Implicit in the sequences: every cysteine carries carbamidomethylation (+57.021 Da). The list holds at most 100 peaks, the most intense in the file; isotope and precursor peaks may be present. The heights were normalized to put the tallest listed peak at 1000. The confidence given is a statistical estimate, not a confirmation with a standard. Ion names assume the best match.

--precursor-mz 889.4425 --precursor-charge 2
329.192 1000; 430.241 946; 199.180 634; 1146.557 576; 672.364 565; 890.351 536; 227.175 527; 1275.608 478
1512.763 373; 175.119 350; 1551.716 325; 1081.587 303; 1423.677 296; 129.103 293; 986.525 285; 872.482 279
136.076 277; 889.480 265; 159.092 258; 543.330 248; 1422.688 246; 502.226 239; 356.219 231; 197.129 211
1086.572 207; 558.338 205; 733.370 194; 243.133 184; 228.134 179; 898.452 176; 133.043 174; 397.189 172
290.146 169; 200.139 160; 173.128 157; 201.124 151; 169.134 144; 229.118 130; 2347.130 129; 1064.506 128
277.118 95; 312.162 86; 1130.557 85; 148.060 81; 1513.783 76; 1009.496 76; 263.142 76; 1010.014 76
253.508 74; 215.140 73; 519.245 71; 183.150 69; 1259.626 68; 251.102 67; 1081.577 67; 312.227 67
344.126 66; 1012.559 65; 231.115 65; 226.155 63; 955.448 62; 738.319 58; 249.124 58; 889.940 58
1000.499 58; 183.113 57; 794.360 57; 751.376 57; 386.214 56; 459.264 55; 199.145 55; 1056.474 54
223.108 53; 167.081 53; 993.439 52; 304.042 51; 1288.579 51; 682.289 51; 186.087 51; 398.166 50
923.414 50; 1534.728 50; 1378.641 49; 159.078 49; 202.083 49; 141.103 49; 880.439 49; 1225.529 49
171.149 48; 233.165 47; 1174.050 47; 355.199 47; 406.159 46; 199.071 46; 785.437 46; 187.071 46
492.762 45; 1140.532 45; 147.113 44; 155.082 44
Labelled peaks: {"133.043": "imm. C(cam)", "155.082": "internal PG", "173.128": "internal SI-CO", "175.119": "y1+", "183.113": "internal SI-H2O", "197.129": "internal IT-H2O", "199.180": "a2+", "201.124": "internal SI", "202.083": "internal NS", "215.140": "internal IT", "227.175": "b2+", "243.133": "internal LE", "249.124": "internal EF-CO", "277.118": "internal EF", "312.162": "y3-NH3+", "329.192": "y3+", "356.219": "b3+", "406.159": "internal EFE", "430.241": "y4+", "519.245": "internal LEFE", "543.330": "y5+", "672.364": "y6+", "872.482": "y8+", "880.439": "precursor-H2O++", "986.525": "y9+", "993.439": "b8+", "1146.557": "y10+", "1275.608": "y11+", "1422.688": "y12+", "1551.716": "y13+"}
Peptide call: ILEFECNSIEITPGR [99%]
PTMs: only the fixed ones | Calculated mass: 1776.8716 Da | Precursor mass error: -0.7 ppm | Intensity explained: 52% | Bond coverage: 12 of 14 | Species: Nematostella vectensis | Stretches of unproven order: P13-G14

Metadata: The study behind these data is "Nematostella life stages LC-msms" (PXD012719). Source organism: Nematostella vectensis. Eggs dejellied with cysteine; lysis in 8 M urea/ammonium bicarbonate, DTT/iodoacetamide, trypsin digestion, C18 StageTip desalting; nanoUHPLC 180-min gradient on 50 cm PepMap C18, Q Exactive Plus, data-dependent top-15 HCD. The protease used was trypsin. The peak lists were processed by MaxQuant, which moves fragments of known charge to their 1+ m/z.